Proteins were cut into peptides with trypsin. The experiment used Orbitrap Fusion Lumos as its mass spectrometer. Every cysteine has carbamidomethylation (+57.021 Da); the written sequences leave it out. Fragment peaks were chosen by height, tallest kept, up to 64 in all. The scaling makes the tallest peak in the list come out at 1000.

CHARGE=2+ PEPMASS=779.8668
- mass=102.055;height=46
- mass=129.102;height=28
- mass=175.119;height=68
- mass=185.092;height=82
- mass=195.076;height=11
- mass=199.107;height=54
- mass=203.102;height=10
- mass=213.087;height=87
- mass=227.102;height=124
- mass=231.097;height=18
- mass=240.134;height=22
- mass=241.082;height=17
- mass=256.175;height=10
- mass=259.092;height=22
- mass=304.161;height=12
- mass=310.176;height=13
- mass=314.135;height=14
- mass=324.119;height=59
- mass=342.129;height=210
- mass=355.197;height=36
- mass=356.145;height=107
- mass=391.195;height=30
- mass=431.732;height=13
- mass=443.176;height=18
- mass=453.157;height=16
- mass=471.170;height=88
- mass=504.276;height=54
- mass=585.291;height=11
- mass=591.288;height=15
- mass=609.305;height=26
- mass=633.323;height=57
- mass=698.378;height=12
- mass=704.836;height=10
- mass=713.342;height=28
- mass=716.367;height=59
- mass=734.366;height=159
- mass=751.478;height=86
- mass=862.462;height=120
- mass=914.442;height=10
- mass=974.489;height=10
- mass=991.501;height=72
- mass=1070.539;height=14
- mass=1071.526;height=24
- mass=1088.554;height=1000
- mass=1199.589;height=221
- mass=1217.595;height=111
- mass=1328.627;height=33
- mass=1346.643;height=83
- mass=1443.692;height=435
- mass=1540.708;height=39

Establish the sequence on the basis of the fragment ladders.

Converting the precursor at m/z 779.8668 (2+) to neutral mass gives 1557.719 Da.

y series from the C-terminal end, starting value H2O + H+ (19.018):
y1 175.119: +156.101 = R
y2 304.161: +129.042 = E
y3 391.195: +87.034 = S
y4 504.276: +113.081 = L/I
y5 633.323: +129.047 = E
y6 734.366: +101.043 = T
y7 862.462: +128.096 = K
y8 991.501: +129.039 = E
y9 1088.554: +97.053 = P
y10 1217.595: +129.041 = E
y11 1346.643: +129.048 = E
y12 1443.692: +97.049 = P
Step from the final y ion to the whole peptide (MH+): 115.03 = D

The b-ion series, read from the N-terminus, with a start of 1.007 (one proton):
b2 213.087: +212.080 = perhaps D + P (order unknown)
b3 342.129: +129.042 = E
b4 471.170: +129.041 = E

The peptide that matches is DPEEPEKTELSER, with a calculated mass of 1557.716 Da. The steps do not tell L from I, so the letters chosen there are not shown by the ladders.

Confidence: firm
Peak annotations: [(175.119, "y(1)"), (304.161, "y(2)"), (391.195, "y(3)"), (504.276, "y(4)"), (633.323, "y(5)"), (734.366, "y(6)"), (862.462, "y(7)"), (431.732, "y(7)++"), (991.501, "y(8)"), (1088.554, "y(9)"), (1217.595, "y(10)"), (609.305, "y(10)++"), (1346.643, "y(11)"), (1443.692, "y(12)"), (213.087, "b(2)"), (342.129, "b(3)"), (471.170, "b(4)"), (1070.539, "y(9)-H2O"), (1071.526, "y(9)-NH3"), (1199.589, "y(10)-H2O"), (1328.627, "y(11)-H2O"), (713.342, "y(12)-H2O++"), (195.076, "b(2)-H2O"), (324.119, "b(3)-H2O"), (453.157, "b(4)-H2O"), (185.092, "a(2)"), (314.135, "a(3)"), (443.176, "a(4)"), (199.107, "int(PE-CO)"), (203.102, "int(TE-CO)"), (227.102, "int(PE)"), (231.097, "int(TE)"), (241.082, "int(EE-H2O)"), (259.092, "int(EE)"), (355.197, "int(PEK)"), (356.145, "int(PEE)"), (102.055, "Imm-E")]